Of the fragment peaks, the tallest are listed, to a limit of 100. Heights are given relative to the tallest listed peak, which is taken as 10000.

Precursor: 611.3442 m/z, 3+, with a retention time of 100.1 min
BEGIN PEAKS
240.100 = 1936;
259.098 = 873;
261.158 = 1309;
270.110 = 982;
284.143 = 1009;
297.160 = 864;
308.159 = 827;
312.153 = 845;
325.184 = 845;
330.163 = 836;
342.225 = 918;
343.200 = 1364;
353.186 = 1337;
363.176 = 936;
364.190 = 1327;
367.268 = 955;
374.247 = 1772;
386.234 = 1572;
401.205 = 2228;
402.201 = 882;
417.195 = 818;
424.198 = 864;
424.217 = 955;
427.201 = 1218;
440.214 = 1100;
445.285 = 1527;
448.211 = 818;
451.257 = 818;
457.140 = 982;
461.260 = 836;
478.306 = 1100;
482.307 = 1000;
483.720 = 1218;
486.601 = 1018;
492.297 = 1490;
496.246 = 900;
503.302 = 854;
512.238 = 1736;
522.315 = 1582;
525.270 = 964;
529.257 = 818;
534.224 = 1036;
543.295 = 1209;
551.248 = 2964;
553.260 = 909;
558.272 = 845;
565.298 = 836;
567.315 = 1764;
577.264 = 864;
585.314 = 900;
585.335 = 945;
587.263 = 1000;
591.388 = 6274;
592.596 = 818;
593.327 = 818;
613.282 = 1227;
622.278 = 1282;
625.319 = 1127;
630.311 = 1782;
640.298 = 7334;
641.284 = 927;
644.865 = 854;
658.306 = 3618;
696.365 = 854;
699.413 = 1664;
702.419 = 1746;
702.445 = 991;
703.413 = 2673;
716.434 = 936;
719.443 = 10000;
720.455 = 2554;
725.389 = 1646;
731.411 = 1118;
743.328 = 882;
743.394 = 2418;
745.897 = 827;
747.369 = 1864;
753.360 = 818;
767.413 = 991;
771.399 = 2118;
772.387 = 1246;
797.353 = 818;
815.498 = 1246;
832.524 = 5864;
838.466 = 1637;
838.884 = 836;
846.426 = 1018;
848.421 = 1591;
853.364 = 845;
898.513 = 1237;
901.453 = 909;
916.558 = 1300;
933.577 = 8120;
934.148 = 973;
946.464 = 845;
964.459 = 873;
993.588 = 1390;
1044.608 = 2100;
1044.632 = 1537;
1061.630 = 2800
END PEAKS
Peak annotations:
240.100 b2-H2O
261.158 LF internal
312.153 LSE-H2O internal
330.163 LSE internal
343.200 a3
353.186 b3-H2O
401.205 LSEA internal
440.214 b4-H2O
478.306 y4
522.315 y9-H2O 2+
587.263 b5
591.388 y5
630.311 a6
640.298 b6-H2O
641.284 b6-NH3
658.306 b6
702.419 y6-NH3
719.443 y6
731.411 y13 2+
743.394 a7
771.399 b7
815.498 y7-NH3
832.524 y7
916.558 y8-NH3
933.577 y8
1044.608 y9-NH3
1061.630 y9
Candidate peptides:
#1 EQLSEALQTIQLFLAK (confidence 99%)
Mods: none | Formula: C83H138N20O26 | Monoisotopic mass: 1831.0091 Da | Explained intensity: 47% | Bonds covered: 9 of 15 | Protein's organism: Homo sapiens | Measured neutral mass: 1831.011 Da

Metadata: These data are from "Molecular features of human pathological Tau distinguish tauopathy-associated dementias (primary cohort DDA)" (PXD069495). The sample was sourced from Homo sapiens. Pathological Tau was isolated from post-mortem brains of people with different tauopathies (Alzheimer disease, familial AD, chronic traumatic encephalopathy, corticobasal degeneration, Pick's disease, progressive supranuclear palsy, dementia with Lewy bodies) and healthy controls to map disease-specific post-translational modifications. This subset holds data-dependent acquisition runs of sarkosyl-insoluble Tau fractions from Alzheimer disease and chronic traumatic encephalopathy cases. The sample: material: cerebral cortex; clinical group: chronic traumatic encephalopathy; extract: sarkosyl-insoluble fraction. The digest was prepared with trypsin. Spectra from timsTOF Pro.